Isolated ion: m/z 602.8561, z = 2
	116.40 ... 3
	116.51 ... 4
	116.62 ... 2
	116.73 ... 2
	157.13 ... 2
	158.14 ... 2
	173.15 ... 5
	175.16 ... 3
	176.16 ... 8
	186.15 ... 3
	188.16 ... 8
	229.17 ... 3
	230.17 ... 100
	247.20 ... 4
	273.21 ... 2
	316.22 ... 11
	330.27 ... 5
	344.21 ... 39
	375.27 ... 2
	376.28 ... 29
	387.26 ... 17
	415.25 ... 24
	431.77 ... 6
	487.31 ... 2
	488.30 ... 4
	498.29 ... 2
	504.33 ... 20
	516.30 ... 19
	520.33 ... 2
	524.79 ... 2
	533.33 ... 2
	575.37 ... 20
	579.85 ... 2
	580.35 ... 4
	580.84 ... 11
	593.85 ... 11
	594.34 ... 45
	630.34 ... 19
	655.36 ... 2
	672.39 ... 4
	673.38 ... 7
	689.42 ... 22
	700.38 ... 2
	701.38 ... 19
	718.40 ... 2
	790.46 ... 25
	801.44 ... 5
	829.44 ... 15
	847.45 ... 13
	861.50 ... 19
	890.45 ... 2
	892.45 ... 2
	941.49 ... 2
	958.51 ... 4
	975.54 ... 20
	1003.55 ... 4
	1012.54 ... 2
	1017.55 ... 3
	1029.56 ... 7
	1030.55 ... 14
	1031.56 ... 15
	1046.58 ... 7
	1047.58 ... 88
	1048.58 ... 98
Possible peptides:
  [TMT6plex]-NATNAQK[TMT6plex], probability 0.99
PTMs: a TMT 6/10/11-plex tag on the N-terminus and a TMT 6/10/11-plex tag on K7 | Elemental formula: C45[13C]8H91N13[15N]2O16 | Monoisotopic mass: 1203.6977 Da | Mass error: -0.1 ppm | Explained intensity: 56% | Observed mass: 1203.698 Da
Annotation:
  230.17 tag ion
  316.22 a(1)
  344.21 b(1)
  376.28 y(1)
  387.26 a(2)
  415.25 b(2)
  487.31 y(2)-NH3
  488.30 a(3)
  498.29 b(3)-H2O
  504.33 y(2)
  516.30 b(3)
  575.37 y(3)
  593.85 parent-H2O++
  594.34 parent-NH3++
  630.34 b(4)
  672.39 y(4)-NH3
  673.38 a(5)
  689.42 y(4)
  701.38 b(5)
  790.46 y(5)
  801.44 a(6)
  829.44 b(6)
  861.50 y(6)

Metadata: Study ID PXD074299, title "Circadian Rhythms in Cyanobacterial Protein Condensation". The sample was taken from Synechococcus elongatus PCC 7942 = FACHB-805. Conditions of this sample: strain: PCC 7942; time: dusk; extract: insoluble pellet fraction. For digestion, trypsin was used. Precursors were fragmented using HCD; instrument: Orbitrap Fusion Lumos.